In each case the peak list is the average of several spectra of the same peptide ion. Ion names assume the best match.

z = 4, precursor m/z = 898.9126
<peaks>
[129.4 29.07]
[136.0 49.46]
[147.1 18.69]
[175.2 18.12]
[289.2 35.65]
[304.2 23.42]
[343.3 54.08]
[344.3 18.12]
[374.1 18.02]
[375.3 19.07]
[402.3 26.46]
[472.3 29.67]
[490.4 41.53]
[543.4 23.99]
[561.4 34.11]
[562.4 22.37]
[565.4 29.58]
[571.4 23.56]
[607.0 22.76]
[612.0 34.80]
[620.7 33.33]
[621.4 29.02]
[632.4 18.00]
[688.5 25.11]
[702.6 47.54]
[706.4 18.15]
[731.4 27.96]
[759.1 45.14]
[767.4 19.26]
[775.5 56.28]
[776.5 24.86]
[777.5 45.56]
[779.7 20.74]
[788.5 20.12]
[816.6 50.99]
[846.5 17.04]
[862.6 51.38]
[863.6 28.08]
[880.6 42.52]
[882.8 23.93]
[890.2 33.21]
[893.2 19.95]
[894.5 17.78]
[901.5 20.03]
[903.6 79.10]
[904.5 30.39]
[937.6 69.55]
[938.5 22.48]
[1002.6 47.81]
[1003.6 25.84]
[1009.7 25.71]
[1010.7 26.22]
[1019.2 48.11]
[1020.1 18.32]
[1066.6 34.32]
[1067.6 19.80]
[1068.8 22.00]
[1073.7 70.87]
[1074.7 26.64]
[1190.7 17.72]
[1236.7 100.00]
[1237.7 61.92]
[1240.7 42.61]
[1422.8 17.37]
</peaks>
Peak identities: 937.6 b16(2+) | 775.5 y7 | 862.6 y8 | 816.6 b14(2+) | 136.0 Y immonium | 1019.2 b17(2+) | 702.6 b12(2+) | 759.1 b13(2+) | 1240.7 b11 | 880.6 b15(2+) | 289.2 y3 | 1066.6 y10 | 620.7 b11(2+) | 472.3 b4 | 565.4 y5 | 863.6 y8 iso1 | 402.3 y4 | 1009.7 y9 | 776.5 y7 iso1 | 571.4 b10(2+) | 1068.8 b18(2+) | 788.5 b7 | 1067.6 y10 iso1 | 175.2 y1 | 894.5 prec-H2O(4+) | 1190.7 b20(2+)
Proposed peptides:
1) RVTDSNDHDTVYLDQNYVEDM(ox)GFSPIYIGGR (99%)
PTMs: oxidation on M21
Formula: C155H230N42O55S
Calculated mass: 3591.6212 Da
Share of listed intensity explained: 43%
Residues the ladder does not order: R1-D4, S5-D7, H8-T10, E19-D20, P25-I26

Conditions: The sample was obtained from Zea mays. The fragmentation method was HCD. The fragment scans are low resolution (about ±0.5 m/z).